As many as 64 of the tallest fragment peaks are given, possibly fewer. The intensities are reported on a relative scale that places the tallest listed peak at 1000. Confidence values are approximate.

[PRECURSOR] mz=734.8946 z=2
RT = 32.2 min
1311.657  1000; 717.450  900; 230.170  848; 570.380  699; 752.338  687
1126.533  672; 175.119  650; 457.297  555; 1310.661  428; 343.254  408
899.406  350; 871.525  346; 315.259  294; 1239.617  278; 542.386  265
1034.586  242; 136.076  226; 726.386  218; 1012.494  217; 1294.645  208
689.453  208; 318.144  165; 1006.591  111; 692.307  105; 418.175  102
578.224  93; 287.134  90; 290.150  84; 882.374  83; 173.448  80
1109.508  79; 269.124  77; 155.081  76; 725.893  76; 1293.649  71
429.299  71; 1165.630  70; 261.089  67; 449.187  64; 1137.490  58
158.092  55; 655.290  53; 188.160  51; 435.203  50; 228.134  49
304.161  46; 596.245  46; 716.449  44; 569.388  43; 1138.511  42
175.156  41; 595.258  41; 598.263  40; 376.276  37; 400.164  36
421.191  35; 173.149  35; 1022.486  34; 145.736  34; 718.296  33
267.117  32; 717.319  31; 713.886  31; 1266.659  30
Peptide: [TMT6plex]-LNLFPGYMER (almost certain)
Elemental formula: C65[13C]4H106N15[15N]O17S
Calculated mass: 1467.7747 Da
Bonds covered: 9 of 9
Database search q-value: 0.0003
Observed mass: 1467.775 Da
Ions assigned: 175.119 y1, 304.161 y2, 435.203 y3, 598.263 y4, 655.290 y5, 752.338 y6, 899.406 y7, 1012.494 y8, 1126.533 y9, 343.254 b1, 457.297 b2, 570.380 b3, 717.450 b4, 871.525 b6, 1034.586 b7, 1165.630 b8, 158.092 y1-NH3, 287.134 y2-NH3, 418.175 y3-NH3, 882.374 y7-NH3, 1109.508 y9-NH3, 315.259 a1, 429.299 a2, 542.386 a3, 689.453 a4, 1006.591 a7, 725.893 precursor-H2O²⁺, 726.386 precursor-NH3²⁺, 155.081 PG internal, 228.134 NL internal, 261.089 ME internal, 318.144 PGY internal, 449.187 PGYM internal, 578.224 PGYME internal, 136.076 imm(Y), 230.170 intact tag

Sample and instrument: The sample originates from Arabidopsis thaliana. The sample: material: seedling. Digestion of the proteins employed trypsin. Note that the data were acquired on Q Exactive with HCD fragmentation.